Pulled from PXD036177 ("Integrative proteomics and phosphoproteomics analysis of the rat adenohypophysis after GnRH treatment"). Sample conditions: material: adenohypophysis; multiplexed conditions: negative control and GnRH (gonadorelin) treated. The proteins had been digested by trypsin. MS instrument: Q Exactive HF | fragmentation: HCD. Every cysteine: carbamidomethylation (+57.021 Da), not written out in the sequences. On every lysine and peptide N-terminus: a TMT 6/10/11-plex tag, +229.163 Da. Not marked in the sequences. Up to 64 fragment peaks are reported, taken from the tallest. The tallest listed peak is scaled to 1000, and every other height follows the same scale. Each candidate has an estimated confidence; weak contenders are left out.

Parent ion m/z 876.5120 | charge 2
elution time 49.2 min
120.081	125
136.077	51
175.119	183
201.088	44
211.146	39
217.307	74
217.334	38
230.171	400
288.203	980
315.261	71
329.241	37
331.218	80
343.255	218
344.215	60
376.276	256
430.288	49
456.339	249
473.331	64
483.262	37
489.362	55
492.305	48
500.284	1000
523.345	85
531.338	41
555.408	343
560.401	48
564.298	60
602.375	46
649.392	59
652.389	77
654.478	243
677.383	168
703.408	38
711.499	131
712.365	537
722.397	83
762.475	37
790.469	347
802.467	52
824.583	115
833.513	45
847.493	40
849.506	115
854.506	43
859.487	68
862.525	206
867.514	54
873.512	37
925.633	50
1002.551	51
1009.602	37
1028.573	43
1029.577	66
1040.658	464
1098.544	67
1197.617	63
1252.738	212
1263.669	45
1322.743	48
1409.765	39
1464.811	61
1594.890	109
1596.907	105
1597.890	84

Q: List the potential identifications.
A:
1. LLVVGITDPDPDIR (high, 99%)

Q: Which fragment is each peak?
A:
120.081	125 ?
136.077	51 ?
175.119	183 y1
201.088	44 ?
211.146	39 ?
217.307	74 ?
217.334	38 ?
230.171	400 tag ion
288.203	980 y2
315.261	71 a1
329.241	37 ?
331.218	80 ?
343.255	218 b1
344.215	60 ?
376.276	256 ?
430.288	49 ?
456.339	249 b2
473.331	64 ?
483.262	37 y4-NH3
489.362	55 ?
492.305	48 ?
500.284	1000 y4
523.345	85 ?
531.338	41 ?
555.408	343 b3
560.401	48 ?
564.298	60 ?
602.375	46 ?
649.392	59 ?
652.389	77 ?
654.478	243 b4
677.383	168 ?
703.408	38 ?
711.499	131 b5
712.365	537 y6
722.397	83 ?
762.475	37 ?
790.469	347 ?
802.467	52 ?
824.583	115 b6
833.513	45 ?
847.493	40 ?
849.506	115 ?
854.506	43 ?
859.487	68 ?
862.525	206 ?
867.514	54 ?
873.512	37 ?
925.633	50 b7
1002.551	51 ?
1009.602	37 ?
1028.573	43 ?
1029.577	66 ?
1040.658	464 b8
1098.544	67 y10
1197.617	63 y11
1252.738	212 b10
1263.669	45 ?
1322.743	48 ?
1409.765	39 y13
1464.811	61 b12
1594.890	109 ?
1596.907	105 ?
1597.890	84 ?

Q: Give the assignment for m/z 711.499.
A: The peak at m/z 711.499 comes from b5, that is, the first 5 residues (LLVVG), charge 1+.

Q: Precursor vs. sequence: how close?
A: The deviation from the calculated m/z of 876.5089 is +3.6 ppm.

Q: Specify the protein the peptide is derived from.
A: Serine/threonine-protein kinase mTOR (Mtor, P42346), residues 659 to 672.

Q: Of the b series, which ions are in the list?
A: b1, b2, b3, b4, b5, b6, b7, b8, b10 and b12.